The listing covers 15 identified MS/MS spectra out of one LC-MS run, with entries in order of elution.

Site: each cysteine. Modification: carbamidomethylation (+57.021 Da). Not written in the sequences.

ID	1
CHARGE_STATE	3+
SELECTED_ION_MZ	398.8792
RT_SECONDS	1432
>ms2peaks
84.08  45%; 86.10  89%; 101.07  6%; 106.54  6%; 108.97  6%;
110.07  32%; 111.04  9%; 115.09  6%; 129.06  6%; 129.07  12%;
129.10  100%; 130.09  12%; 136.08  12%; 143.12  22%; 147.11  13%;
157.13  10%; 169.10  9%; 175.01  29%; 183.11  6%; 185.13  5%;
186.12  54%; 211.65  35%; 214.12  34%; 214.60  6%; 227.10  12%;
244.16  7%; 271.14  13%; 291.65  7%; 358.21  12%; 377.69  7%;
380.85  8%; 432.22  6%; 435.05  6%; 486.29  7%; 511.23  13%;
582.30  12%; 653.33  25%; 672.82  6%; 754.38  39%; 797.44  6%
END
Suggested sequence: AGVNVTASHNPK
How sure: 99%
Competing matches: none in contention
Mods: none | Calculated mass: 1193.6153 Da
Fragment matches: y_1-H2O+ (129.10) | imm K-NH3 (84.08) | y_7+ (754.38) | imm H (110.07) | y_6+ (653.33) | internal GVN (271.14) | y_1+ (147.11) | y_1-NH3+ (130.09) | y_5+ (582.30) | b_2+ (129.07) | y_3+ (358.21) | y_5++ (291.65) | y_7++ (377.69) | y_2+ (244.16) | a_2+ (101.07)

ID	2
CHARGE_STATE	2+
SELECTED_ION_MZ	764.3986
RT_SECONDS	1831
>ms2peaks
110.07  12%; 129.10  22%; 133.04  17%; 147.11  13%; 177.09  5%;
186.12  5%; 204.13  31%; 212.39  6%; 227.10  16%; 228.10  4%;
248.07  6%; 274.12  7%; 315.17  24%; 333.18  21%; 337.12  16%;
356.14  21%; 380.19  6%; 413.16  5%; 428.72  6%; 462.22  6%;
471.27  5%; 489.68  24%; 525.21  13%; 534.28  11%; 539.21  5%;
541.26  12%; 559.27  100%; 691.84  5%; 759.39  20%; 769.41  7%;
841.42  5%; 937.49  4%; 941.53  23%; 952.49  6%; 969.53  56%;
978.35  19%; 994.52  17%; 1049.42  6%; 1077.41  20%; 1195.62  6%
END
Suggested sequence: KGPNHGPAPIPEEGK
How sure: 99%
Competing matches: none in contention
Mods: none | Calculated mass: 1526.7841 Da
Fragment matches: y_5+ (559.27) | b_10+ (969.53) | y_2+ (204.13) | y_3-H2O+ (315.17) | a_10+ (941.53) | y_1-H2O+ (129.10) | internal PEE (356.14) | y_3+ (333.18) | b_8+ (759.39) | y_10+ (994.52) | internal PE (227.10) | y_1+ (147.11) | imm H (110.07) | y_5-H2O+ (541.26) | b_5+ (534.28) | y_7+ (769.41) | y_4+ (462.22) | b_10-NH3+ (952.49) | b_8++ (380.19) | b_12+ (1195.62) | b_9++ (428.72) | y_14-NH3++ (691.84) | b_2+ (186.12) | y_9+ (937.49)

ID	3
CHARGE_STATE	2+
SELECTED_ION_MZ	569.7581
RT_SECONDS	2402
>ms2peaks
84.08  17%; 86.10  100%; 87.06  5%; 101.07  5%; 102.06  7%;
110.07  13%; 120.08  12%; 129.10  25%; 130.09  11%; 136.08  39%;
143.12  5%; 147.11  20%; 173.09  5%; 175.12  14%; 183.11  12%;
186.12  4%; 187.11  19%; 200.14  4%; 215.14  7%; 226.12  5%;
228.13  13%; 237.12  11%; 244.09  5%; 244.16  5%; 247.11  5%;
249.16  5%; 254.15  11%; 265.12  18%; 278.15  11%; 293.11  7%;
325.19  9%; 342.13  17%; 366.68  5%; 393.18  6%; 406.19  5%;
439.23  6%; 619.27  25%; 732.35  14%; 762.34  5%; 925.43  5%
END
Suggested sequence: INEYPEDMK
How sure: 99%
Competing matches: none in contention
Mods: none | Calculated mass: 1137.5012 Da
Fragment matches: imm L/I (86.10) | imm Y (136.08) | y_5+ (619.27) | y_1-H2O+ (129.10) | y_1+ (147.11) | internal EY-CO (265.12) | imm K-NH3 (84.08) | internal PED (342.13) | b_2+ (228.13) | y_2+ (278.15) | y_1-NH3+ (130.09) | imm E (102.06) | internal EY (293.11) | y_3+ (393.18) | internal NE (244.09) | imm N (87.06) | a_2+ (200.14)

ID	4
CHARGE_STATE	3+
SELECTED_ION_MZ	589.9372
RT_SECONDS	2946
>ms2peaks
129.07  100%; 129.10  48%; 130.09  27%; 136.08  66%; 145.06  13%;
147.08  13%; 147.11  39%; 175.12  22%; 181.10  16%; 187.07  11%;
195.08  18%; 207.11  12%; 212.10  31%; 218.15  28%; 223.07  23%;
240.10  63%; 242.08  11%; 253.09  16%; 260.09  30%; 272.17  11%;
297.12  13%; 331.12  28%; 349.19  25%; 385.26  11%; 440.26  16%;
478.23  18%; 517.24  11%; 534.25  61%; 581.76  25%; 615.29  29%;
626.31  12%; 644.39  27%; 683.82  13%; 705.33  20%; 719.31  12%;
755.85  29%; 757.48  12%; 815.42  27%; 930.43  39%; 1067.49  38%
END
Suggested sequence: EQGSDAIHDTVHEMAK
How sure: 99%
Competing matches: none in contention
Mods: none | Calculated mass: 1766.7894 Da
Fragment matches: b_2-H2O+ (240.10) | y_9++ (534.25) | y_1-H2O+ (129.10) | y_1+ (147.11) | y_8+ (930.43) | y_9+ (1067.49) | internal GSD (260.09) | y_5+ (615.29) | y_14++ (755.85) | internal GSDA (331.12) | y_2+ (218.15) | y_1-NH3+ (130.09) | y_3+ (349.19) | y_4+ (478.23) | internal HD (253.09) | b_3-H2O+ (297.12) | internal GS (145.06) | y_12++ (683.82) | y_11++ (626.31) | internal DA (187.07) | internal GSD-H2O (242.08)

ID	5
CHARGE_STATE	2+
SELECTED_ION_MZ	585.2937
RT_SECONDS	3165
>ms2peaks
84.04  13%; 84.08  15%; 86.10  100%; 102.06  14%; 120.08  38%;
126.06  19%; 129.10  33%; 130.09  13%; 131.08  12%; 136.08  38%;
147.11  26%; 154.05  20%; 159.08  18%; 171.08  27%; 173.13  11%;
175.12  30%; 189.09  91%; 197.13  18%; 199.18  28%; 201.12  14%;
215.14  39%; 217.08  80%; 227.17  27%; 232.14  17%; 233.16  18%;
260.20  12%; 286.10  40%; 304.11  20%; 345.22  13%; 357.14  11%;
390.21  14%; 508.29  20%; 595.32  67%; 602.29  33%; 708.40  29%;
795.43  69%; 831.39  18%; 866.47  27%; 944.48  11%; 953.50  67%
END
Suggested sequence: SESGTLSYIGR
How sure: 99%
Competing matches: none in contention
Mods: none | Calculated mass: 1168.5724 Da
Fragment matches: imm L/I (86.10) | a_2+ (189.09) | b_2+ (217.08) | y_5+ (595.32) | y_9+ (953.50) | b_3-H2O+ (286.10) | internal TL (215.14) | imm Y (136.08) | y_1+ (175.12) | y_6+ (708.40) | y_8+ (866.47) | y_4+ (508.29) | b_3+ (304.11) | internal GT (159.08) | internal TL-H2O (197.13) | y_2+ (232.14) | internal LS (201.12) | imm E (102.06) | imm E-H2O (84.04) | y_3+ (345.22) | internal GT-CO (131.08) | internal LS-CO (173.13)
Probably mixed in: LLLTQPDASGR [z=2] - b_2+ (227.17) | y_4+ (390.21) | y_6+ (602.29) | y_8+ (831.39) | y_9+ (944.48)

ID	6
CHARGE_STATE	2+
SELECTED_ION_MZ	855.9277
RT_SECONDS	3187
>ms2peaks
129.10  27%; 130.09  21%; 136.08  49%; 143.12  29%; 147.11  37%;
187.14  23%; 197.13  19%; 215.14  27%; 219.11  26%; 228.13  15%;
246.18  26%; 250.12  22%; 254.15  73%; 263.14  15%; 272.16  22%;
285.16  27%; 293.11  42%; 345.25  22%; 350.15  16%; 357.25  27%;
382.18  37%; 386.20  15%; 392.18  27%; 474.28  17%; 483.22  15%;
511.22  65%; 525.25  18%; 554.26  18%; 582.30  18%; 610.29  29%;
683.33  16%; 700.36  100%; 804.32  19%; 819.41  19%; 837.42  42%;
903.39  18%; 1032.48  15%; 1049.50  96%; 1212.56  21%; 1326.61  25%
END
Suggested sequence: LTGINYPDHPENNVK
How sure: 99%
Competing matches: none in contention
Mods: none | Calculated mass: 1709.8373 Da
Fragment matches: y_6+ (700.36) | y_9+ (1049.50) | b_3-H2O+ (254.15) | imm Y (136.08) | y_7+ (837.42) | y_1+ (147.11) | b_11-H2O++ (610.29) | internal GIN (285.16) | b_2+ (215.14) | y_1-H2O+ (129.10) | y_2+ (246.18) | y_11+ (1326.61) | a_2+ (187.14) | b_3+ (272.16) | y_1-NH3+ (130.09) | y_10+ (1212.56) | y_7-H2O+ (819.41) | b_2-H2O+ (197.13) | internal PENNV (554.26) | y_9++ (525.25) | y_6-NH3+ (683.33) | internal PDH (350.15) | y_9-NH3+ (1032.48) | internal IN (228.13) | internal TGIN (386.20)

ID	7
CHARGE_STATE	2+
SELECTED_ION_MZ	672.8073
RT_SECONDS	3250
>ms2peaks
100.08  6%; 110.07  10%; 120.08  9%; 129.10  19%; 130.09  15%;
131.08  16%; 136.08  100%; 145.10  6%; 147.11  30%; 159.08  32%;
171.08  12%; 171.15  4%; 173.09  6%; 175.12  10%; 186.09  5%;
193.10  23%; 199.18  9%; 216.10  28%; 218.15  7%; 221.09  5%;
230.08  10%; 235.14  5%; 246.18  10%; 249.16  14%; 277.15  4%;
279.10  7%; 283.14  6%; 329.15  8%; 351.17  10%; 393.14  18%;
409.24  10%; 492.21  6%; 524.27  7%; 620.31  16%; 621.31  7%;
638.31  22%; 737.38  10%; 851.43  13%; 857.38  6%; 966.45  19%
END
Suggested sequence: TGGYDNVNDYVK
How sure: 99%
Competing matches: none in contention
Mods: none | Calculated mass: 1343.5994 Da
Fragment matches: imm Y (136.08) | b_2+ (159.08) | y_1+ (147.11) | b_3+ (216.10) | internal GY-CO (193.10) | y_5+ (638.31) | y_1-H2O+ (129.10) | y_8+ (966.45) | internal YDN (393.14) | a_2+ (131.08) | y_1-NH3+ (130.09) | y_7+ (851.43) | y_3+ (409.24) | y_2+ (246.18) | y_6+ (737.38) | internal DN (230.08) | internal DNV (329.15) | internal YD (279.10) | y_4+ (524.27) | internal YDNV (492.21) | internal GY (221.09)

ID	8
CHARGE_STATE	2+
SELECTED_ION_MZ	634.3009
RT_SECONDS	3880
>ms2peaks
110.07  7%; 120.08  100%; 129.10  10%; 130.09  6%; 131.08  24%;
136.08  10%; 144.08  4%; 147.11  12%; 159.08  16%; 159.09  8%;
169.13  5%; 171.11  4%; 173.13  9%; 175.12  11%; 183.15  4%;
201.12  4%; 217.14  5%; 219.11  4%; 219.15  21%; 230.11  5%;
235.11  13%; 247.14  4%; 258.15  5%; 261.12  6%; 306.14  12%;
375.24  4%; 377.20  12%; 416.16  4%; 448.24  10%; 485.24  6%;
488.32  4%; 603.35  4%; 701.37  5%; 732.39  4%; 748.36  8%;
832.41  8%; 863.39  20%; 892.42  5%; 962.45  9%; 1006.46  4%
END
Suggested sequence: SAFVDNWATEK
How sure: 99%
Competing matches: none in contention
Mods: none | Calculated mass: 1266.5881 Da
Fragment matches: imm F (120.08) | a_2+ (131.08) | internal FV-CO (219.15) | y_7+ (863.39) | b_2+ (159.08) | b_3+ (306.14) | y_3+ (377.20) | y_1+ (147.11) | y_4+ (448.24) | y_1-H2O+ (129.10) | y_8+ (962.45) | y_6+ (748.36) | imm W (159.09) | y_1-NH3+ (130.09) | y_2-H2O+ (258.15) | internal FV (247.14) | internal DNW (416.16) | internal AF (219.11)

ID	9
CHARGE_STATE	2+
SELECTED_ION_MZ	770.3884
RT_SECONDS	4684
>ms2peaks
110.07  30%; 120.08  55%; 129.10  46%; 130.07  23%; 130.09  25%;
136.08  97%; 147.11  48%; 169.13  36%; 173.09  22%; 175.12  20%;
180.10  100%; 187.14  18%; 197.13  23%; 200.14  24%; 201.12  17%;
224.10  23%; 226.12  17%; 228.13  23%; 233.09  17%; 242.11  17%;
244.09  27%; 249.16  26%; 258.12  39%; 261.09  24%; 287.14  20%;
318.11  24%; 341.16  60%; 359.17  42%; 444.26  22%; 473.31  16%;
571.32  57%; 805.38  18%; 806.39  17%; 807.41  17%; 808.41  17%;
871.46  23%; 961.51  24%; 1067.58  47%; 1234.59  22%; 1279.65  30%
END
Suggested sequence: IM[Oxidation]GGGFGGCTINLVK
How sure: 90%
Competing matches: none in contention
Mods: oxidation on M2 | Calculated mass: 1538.7585 Da
Fragment matches: imm F (120.08) | y_1+ (147.11) | y_1-H2O+ (129.10) | y_13+ (1279.65) | y_1-NH3+ (130.09) | y_9+ (961.51) | b_2-CH4SO+ (197.13) | y_4+ (473.31)
Probably mixed in: AWTIPVGATAPQAAGK [z=2] - b_2+ (258.12) | b_3+ (359.17) | y_6+ (571.32) | y_10+ (871.46) | y_12+ (1067.58)

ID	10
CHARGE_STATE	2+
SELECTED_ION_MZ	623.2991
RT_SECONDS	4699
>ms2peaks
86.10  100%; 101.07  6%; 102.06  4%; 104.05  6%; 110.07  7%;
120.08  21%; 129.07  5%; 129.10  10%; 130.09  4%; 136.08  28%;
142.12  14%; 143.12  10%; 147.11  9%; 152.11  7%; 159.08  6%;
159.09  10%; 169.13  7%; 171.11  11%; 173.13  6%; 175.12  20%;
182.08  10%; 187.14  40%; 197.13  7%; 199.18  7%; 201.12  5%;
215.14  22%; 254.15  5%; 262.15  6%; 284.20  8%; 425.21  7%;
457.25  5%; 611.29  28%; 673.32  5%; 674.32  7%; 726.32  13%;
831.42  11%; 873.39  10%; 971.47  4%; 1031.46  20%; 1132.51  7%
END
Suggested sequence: LTGTFDWYSR
How sure: 99%
Competing matches: none in contention
Mods: none | Calculated mass: 1244.5826 Da
Fragment matches: imm L/I (86.10) | a_2+ (187.14) | y_4+ (611.29) | imm Y (136.08) | b_2+ (215.14) | imm F (120.08) | y_1+ (175.12) | y_8+ (1031.46) | y_5+ (726.32) | y_6+ (873.39) | imm W (159.09) | b_2-H2O+ (197.13) | y_3+ (425.21) | y_9+ (1132.51) | y_2+ (262.15) | internal TG (159.08) | b_3-H2O+ (254.15)

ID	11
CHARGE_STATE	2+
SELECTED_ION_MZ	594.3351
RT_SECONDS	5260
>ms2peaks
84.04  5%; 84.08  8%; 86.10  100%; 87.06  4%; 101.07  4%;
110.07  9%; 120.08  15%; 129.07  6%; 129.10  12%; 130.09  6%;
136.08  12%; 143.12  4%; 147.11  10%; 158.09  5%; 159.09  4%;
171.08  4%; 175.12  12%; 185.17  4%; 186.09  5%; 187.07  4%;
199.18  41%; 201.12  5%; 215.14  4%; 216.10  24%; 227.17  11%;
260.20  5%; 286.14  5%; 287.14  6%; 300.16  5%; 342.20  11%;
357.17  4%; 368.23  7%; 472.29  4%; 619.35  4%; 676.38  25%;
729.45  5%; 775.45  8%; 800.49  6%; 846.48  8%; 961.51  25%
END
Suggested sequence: TNATALENLLK
How sure: 99%
Competing matches: none in contention
Mods: none | Calculated mass: 1186.6558 Da
Fragment matches: imm L/I (86.10) | b_2+ (216.10) | y_1-H2O+ (129.10) | y_1+ (147.11) | imm K-NH3 (84.08) | y_1-NH3+ (130.09) | y_7+ (800.49) | b_3+ (287.14) | imm E-H2O (84.04) | y_2+ (260.20) | y_6+ (729.45) | internal LEN (357.17) | imm N (87.06)

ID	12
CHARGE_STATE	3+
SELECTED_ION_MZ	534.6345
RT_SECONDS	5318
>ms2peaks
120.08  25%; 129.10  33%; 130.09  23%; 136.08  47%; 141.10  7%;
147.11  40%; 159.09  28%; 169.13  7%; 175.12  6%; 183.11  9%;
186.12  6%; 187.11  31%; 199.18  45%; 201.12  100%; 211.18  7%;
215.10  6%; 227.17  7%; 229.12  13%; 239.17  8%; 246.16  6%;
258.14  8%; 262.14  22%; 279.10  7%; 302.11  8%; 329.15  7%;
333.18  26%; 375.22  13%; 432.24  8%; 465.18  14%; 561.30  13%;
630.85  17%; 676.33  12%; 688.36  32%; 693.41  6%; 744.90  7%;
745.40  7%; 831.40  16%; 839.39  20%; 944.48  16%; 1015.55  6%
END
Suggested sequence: LIDGRPLYELVGEK
How sure: 90%
Competing matches: none in contention
Mods: none | Calculated mass: 1600.8825 Da
Fragment matches: imm Y (136.08) | a_2+ (199.18) | y_1+ (147.11) | y_1-H2O+ (129.10) | y_12++ (688.36) | y_3+ (333.18) | y_1-NH3+ (130.09) | y_11++ (630.85) | y_4+ (432.24) | y_2-H2O+ (258.14) | b_2+ (227.17) | internal DGR (329.15) | y_13++ isotope (745.40) | y_13++ (744.90)

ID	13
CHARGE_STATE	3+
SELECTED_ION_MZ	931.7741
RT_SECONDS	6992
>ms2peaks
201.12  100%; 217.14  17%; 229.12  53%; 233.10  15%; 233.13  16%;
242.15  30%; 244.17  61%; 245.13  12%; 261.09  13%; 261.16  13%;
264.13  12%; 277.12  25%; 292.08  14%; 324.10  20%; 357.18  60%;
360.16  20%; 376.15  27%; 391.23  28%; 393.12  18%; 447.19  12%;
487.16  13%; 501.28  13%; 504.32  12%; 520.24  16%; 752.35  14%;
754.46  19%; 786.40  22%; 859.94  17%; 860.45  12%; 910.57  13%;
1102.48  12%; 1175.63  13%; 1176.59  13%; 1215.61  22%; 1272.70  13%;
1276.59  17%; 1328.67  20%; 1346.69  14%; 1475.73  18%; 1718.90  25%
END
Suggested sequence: DLQYYCMTPYDASFQGVHILFPK
How sure: 90%
Competing matches: none in contention
Mods: only the fixed ones | Calculated mass: 2792.2978 Da
Fragment matches: a_2+ (201.12) | y_2+ (244.17) | b_3+ (357.18) | b_2+ (229.12) | internal LQ (242.15) | y_3+ (391.23) | internal PYD (376.15) | y_15+ (1718.90) | internal YC (324.10) | y_6+ (754.46) | internal CMT (393.12) | y_15++ (859.94) | b_4+ (520.24) | internal MT (233.10) | internal CM (292.08) | internal YYC (487.16) | y_11+ (1272.70) | y_8+ (910.57) | internal PYDA (447.19) | internal FP (245.13) | y_4+ (504.32)

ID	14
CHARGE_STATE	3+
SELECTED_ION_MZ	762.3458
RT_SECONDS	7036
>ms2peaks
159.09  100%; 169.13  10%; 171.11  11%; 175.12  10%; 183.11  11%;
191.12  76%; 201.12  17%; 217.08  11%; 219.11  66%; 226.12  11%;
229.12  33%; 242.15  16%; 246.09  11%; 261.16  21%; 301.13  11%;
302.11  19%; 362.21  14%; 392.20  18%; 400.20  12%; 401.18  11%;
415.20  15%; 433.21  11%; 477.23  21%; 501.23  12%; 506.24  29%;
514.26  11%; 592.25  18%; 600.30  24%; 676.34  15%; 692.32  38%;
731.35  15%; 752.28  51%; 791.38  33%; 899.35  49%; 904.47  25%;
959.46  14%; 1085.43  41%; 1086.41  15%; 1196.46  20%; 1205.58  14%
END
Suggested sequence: LDMPTTSNVLQWFCDDNTK
How sure: 90%
Competing matches: none in contention
Mods: only the fixed ones | Calculated mass: 2284.0140 Da
Fragment matches: imm W (159.09) | y_6+ (752.28) | y_7+ (899.35) | y_8+ (1085.43) | b_2+ (229.12) | internal PTTSNV (600.30) | y_4+ (477.23) | y_9-NH3+ (1196.46) | y_5+ (592.25) | a_2+ (201.12) | b_9+ (959.46)

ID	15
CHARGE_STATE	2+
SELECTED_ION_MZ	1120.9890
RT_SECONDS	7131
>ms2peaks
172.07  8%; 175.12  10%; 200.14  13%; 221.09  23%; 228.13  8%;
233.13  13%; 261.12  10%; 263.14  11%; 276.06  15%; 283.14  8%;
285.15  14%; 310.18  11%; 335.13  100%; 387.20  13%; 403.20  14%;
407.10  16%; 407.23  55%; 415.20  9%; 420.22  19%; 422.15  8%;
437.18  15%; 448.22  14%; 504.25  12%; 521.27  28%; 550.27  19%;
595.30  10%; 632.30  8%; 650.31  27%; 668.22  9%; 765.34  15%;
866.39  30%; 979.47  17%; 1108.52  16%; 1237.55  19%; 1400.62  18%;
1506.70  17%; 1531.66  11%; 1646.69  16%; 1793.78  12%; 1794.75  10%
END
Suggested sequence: YGNLFDMYEEITDENPYK
How sure: 99%
Competing matches: none in contention
Mods: none | Calculated mass: 2239.9620 Da
Fragment matches: b_3+ (335.13) | y_3+ (407.23) | y_7+ (866.39) | y_4+ (521.27) | y_5+ (650.31) | b_2+ (221.09) | y_10+ (1237.55) | a_4+ (420.22) | y_11+ (1400.62) | y_8+ (979.47) | y_13+ (1646.69) | y_9+ (1108.52) | y_6+ (765.34) | internal GNL (285.15) | b_4+ (448.22) | internal NL-CO (200.14) | internal PY-CO (233.13) | y_4-NH3+ (504.25) | y_2+ (310.18) | y_12+ (1531.66) | internal PY (261.12) | y_5-H2O+ (632.30) | internal YEE (422.15) | internal GN (172.07) | internal NL (228.13)

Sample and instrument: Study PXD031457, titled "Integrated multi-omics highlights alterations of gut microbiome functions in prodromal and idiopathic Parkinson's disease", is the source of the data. Recorded for this sample: organism: human gut metagenome; material: feces. Proteins were proteolysed with trypsin. Data were collected on Q Exactive HF.